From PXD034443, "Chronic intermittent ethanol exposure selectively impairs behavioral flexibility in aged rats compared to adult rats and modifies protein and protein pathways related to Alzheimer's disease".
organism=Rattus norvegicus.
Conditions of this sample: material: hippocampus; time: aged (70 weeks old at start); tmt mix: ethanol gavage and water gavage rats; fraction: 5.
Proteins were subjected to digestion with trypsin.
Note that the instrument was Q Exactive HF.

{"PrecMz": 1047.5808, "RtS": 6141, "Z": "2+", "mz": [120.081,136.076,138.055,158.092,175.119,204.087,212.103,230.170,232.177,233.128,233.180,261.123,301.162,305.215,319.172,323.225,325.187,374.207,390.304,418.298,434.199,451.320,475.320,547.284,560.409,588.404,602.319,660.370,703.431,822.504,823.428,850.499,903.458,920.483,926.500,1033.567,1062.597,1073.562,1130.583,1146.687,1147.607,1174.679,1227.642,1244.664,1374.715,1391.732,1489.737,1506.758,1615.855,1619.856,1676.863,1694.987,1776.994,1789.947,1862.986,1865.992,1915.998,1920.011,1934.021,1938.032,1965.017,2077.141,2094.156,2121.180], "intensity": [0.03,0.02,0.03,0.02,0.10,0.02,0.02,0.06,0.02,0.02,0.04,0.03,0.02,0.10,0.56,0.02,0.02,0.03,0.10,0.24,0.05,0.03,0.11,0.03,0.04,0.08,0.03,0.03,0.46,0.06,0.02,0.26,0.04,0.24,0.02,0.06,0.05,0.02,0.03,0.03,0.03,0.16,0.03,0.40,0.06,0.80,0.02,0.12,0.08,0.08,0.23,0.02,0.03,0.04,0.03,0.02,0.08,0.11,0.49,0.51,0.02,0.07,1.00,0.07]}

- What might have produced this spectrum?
  [TMTpro]-LGLDFPNLPYLIDGSR, probability 0.99

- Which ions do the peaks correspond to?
  y1 +R (175.119), y3 +GS (319.172), y4 +D (434.199), y5 +I (547.284), y6 +L (660.370), y7 +Y (823.428), y8 +P (920.483), y9 +L (1033.567), y10 +N (1147.607), y11 +P (1244.664), y12 +F (1391.732), y13 +D (1506.758), y14 +L (1619.856), y15 +G (1676.863), b1 +[TMTpro]-L (418.298), b2 +G (475.320), b3 +L (588.404), b4 +D (703.431), b5 +F (850.499), b8 +PNL (1174.679), y1-NH3 (158.092), y3-H2O (301.162), y8-NH3 (903.458), y10-NH3 (1130.583), y11-NH3 (1227.642), y12-NH3 (1374.715), y13-NH3 (1489.737), a1 (390.304), a3 (560.409), a5 (822.504), a8 (1146.687), prec (2094.156), int PN (212.103), int PY-CO (233.128), int PY (261.123), int PNL (325.187), int LPY (374.207), int PYLID (602.319), imm. F (120.081), imm. Y (136.076), tag ion (305.215)

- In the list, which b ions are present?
  b1, b2, b3, b4, b5 and b8.